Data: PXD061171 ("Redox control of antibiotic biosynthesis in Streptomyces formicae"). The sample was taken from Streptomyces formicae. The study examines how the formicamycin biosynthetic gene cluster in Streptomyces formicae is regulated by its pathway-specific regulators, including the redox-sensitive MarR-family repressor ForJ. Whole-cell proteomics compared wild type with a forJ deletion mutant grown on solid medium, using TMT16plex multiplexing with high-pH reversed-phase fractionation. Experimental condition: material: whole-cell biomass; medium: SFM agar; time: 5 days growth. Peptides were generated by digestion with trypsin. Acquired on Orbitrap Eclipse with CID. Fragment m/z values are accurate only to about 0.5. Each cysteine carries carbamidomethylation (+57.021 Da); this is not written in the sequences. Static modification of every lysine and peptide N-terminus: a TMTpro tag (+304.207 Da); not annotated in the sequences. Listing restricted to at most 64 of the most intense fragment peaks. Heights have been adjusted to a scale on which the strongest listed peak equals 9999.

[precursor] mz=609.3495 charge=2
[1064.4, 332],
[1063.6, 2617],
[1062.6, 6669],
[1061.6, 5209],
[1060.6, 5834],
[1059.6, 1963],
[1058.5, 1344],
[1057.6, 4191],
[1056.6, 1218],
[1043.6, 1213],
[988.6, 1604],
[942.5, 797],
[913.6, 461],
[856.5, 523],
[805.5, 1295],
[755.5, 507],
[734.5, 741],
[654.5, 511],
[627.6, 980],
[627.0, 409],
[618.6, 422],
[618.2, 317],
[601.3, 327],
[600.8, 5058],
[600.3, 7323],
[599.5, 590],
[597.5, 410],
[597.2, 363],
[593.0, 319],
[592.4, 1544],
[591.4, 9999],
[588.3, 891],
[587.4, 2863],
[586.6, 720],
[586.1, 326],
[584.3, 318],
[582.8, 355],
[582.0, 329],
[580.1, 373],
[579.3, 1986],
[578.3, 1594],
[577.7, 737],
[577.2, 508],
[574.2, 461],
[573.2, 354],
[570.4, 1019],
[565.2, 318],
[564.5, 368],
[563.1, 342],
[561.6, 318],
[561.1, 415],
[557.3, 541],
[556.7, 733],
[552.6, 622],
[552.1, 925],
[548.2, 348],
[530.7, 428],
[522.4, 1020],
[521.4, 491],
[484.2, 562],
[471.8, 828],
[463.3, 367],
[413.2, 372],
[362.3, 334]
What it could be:
  GTTGIAHTR (confidence 0.99)
Intensity explained: 21% | Cleavages seen: 7 of 8 | Species: Streptomyces formicae | Observed mass: 1216.684 Da
Peaks accounted for:
| m/z | ion |
|---|---|
| 362.3 | b1 |
| 413.2 | y3 |
| 463.3 | b2 |
| 471.8 | b7 2+ |
| 484.2 | y4 |
| 522.4 | b8 2+ |
| 564.5 | b3 |
| 579.3 | y5-H2O |
| 600.3 | p-H2O 2+ |
| 654.5 | y6 |
| 734.5 | b5 |
| 755.5 | y7 |
| 805.5 | b6 |
| 856.5 | y8 |
| 942.5 | b7 |
| 1043.6 | b8 |